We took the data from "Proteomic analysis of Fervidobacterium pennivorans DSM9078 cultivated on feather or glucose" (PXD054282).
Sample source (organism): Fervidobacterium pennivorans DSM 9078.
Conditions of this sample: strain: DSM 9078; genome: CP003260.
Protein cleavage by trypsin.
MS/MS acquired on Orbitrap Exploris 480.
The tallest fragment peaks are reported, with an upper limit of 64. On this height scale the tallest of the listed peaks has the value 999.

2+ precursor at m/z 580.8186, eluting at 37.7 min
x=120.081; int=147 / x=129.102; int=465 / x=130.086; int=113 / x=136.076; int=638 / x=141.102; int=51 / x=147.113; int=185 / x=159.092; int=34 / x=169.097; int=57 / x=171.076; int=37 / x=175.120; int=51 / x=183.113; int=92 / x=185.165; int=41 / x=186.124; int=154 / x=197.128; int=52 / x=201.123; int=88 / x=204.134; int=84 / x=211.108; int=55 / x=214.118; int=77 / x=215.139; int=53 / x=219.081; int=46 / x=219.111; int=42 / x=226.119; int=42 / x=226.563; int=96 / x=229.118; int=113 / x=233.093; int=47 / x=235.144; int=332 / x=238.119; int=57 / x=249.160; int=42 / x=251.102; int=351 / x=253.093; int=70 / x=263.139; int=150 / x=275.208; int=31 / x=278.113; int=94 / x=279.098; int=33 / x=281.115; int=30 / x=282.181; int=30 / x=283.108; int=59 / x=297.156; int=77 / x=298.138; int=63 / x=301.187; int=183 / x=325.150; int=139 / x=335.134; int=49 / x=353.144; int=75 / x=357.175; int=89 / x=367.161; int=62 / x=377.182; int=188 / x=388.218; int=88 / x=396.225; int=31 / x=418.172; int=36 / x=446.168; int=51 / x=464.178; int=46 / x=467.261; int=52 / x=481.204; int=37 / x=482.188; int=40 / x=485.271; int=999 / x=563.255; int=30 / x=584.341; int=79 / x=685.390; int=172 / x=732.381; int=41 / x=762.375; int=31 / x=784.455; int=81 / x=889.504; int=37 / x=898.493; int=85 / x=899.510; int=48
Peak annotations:
- 147.113: y1
- 204.134: y2
- 388.218: y4
- 485.271: y5
- 584.341: y6
- 685.390: y7
- 784.455: y8
- 898.493: y9
- 263.139: b2
- 377.182: b3
- 129.102: y1-H2O
- 130.086: y1-NH3
- 186.124: y2-H2O
- 467.261: y5-H2O
- 235.144: a2
- 183.113: internal VT-H2O
- 197.128: internal VP
- 201.123: internal VT
- 214.118: internal NV
- 278.113: internal YN
- 136.076: imm Y
Shortlist:
1. VYNVTVPPSGK (very high, 99%)
Modifications: none | Chemical formula: C53H85N13O16 | Monoisotopic mass: 1159.6237 Da | Mass error: -0.9 ppm | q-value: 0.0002 | Organism: Fervidobacterium pennivorans | Precursor neutral mass: 1159.623 Da | Order taken from the database: V1-Y2, P8-S9